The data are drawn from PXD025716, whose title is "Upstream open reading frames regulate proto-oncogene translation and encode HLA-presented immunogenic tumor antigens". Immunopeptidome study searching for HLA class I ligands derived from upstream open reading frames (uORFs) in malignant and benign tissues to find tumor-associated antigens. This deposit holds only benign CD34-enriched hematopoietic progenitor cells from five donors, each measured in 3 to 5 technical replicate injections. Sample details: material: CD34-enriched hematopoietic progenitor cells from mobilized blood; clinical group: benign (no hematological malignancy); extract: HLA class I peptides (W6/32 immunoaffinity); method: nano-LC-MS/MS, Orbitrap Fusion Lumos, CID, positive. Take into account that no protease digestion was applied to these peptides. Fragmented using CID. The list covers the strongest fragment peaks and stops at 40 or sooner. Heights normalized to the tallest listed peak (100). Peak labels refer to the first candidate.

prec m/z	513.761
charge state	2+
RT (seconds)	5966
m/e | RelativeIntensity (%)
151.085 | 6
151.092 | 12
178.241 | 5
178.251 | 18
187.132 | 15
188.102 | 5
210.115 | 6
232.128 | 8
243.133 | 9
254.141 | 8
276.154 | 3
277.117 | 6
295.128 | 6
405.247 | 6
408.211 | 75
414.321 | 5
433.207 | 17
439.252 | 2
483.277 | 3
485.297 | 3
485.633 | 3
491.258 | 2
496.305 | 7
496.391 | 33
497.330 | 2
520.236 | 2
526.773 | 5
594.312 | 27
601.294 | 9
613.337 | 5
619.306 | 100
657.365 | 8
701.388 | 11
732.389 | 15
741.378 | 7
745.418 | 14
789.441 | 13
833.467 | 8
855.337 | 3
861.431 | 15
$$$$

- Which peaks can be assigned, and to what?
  [(295.128, "y2+ +EF"), (408.211, "y3+ +L"), (594.312, "y5+ +SV"), (741.378, "y6+ +F"), (433.207, "b4+"), (520.236, "b5+ +S"), (619.306, "b6+ +V"), (732.389, "b7+ +L"), (861.431, "b8+ +E"), (277.117, "y2-H2O+"), (601.294, "b6-H2O+"), (243.133, "internal LE")]

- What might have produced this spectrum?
  GEVFSVLEF (firm, 99%)

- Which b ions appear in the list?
  b4, b5, b6, b7 and b8.

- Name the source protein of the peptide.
  (E3-independent) E2 ubiquitin-conjugating enzyme (UBE2O, Q9C0C9), residues 926 to 934.